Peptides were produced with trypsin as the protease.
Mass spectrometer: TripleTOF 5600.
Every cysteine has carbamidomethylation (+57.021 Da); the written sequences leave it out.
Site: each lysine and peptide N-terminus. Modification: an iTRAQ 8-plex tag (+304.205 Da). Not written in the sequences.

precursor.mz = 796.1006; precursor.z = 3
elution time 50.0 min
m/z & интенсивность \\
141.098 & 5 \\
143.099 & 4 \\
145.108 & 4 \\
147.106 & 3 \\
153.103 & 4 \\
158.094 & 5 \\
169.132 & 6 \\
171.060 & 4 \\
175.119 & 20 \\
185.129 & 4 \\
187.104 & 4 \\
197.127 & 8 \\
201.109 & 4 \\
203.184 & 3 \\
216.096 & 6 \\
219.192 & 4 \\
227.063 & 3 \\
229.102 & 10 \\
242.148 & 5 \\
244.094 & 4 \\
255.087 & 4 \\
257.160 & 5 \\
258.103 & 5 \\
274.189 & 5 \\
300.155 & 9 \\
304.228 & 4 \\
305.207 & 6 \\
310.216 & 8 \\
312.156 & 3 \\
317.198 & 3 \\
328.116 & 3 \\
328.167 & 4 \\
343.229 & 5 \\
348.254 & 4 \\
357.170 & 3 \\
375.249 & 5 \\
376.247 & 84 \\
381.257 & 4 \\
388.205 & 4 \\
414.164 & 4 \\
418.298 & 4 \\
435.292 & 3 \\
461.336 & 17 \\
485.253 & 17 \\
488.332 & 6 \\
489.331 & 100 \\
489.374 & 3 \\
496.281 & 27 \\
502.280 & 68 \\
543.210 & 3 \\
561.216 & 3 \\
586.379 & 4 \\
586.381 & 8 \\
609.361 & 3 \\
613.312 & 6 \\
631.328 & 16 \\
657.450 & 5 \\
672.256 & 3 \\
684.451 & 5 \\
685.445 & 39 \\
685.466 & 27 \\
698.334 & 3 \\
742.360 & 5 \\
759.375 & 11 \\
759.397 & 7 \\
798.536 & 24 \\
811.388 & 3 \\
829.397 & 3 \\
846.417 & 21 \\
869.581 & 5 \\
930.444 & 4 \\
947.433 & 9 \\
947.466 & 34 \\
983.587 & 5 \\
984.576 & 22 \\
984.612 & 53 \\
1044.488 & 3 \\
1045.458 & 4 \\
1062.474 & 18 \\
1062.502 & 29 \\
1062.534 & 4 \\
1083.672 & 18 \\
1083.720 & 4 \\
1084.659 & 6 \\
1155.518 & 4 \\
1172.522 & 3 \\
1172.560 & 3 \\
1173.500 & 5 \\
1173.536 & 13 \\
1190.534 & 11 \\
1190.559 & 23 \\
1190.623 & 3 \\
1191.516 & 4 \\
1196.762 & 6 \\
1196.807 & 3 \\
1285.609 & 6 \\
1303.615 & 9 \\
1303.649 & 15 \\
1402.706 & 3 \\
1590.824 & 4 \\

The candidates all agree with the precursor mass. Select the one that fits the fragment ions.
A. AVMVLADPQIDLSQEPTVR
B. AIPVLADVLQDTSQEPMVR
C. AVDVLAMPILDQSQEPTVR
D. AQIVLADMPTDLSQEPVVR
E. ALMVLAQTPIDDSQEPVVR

B, i.e. AIPVLADVLQDTSQEPMVR. Matched b and y ions per candidate: 3 for A, 20 for B, 3 for C, 3 for D and 6 for E.

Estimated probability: 0.99
Peak labels: 489.33: b2, 376.25: b1, 502.28: y4, 984.61: b7, 685.45: b4, 947.47: y8, 1062.50: y9, 496.28: int PVLAD, 798.54: b5, 1190.56: y10, 846.42: y7, 175.12: y1, 1083.67: b8, 485.25: y4-NH3, 461.34: a2, 631.33: y5, 1173.54: y10-NH3, 759.38: y6, 229.10: int PM, 300.16: int LAD, 1303.62: y11, 197.13: int PV, 310.22: int IPV, 586.38: b3, 613.31: y5-H2O, 1285.61: y11-H2O, 1196.76: b9, 216.10: int SQ, 257.16: y2-NH3, 869.58: b6, 158.09: y1-NH3, 742.36: y6-NH3, 274.19: y2, 244.09: int QD, 348.25: a1, 328.17: int PMV, 388.21: y3-NH3, 1045.46: y9-NH3, 185.13: int LA, 930.44: y8-NH3, 829.40: y7-NH3, 1172.52: y10-H2O, 1402.71: y12, 1044.49: y9-H2O